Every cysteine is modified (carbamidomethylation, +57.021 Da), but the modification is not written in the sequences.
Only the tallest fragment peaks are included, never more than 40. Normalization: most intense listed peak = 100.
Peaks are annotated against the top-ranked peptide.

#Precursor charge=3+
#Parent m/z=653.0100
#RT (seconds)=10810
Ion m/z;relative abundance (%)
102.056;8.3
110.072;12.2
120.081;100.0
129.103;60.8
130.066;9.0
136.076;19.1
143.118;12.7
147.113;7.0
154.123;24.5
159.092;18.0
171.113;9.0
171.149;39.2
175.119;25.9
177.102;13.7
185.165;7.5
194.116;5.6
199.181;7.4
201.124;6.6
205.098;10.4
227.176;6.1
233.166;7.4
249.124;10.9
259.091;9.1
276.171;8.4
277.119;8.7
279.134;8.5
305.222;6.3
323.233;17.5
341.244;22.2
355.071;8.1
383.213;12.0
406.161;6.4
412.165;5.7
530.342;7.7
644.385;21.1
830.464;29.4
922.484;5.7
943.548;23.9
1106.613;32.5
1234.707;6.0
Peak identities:
y1 +R 175.119
y4 +NIK 530.342
y5 +N 644.385
y6 +W 830.464
y7 +L 943.548
y8 +Y 1106.613
y9 +K 1234.707
y14²⁺ 922.484
b2 +LG 171.113
a2 143.118
int GF-CO 177.102
int GF 205.098
int FE-CO 249.124
int EE 259.091
int FK 276.171
int FE 277.119
int FEE 406.161
E immonium 102.056
F immonium 120.081
Y immonium 136.076
W immonium 159.092
Plausible peptides:
1. LGFEEFKYLWNNIKR, probability 90%
Mods: none
Calculated monoisotopic mass: 1956.0258 Da
Error: -9.0 ppm
Matched intensity: 59%
From protein: Calpain small subunit 1 (CAPNS1, P04632)
Residues: 159-173
Precursor neutral mass: 1956.008 Da
Stretches of unproven order: F3-F6, N12-K14

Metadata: The sample derives from Homo sapiens. Conditions of this sample: material: peripheral blood mononuclear cells; treatment: inflammatory stimulation plus dexamethasone; extract: cytoplasmic proteins. The proteins underwent trypsin digestion. Fragmentation was done with HCD.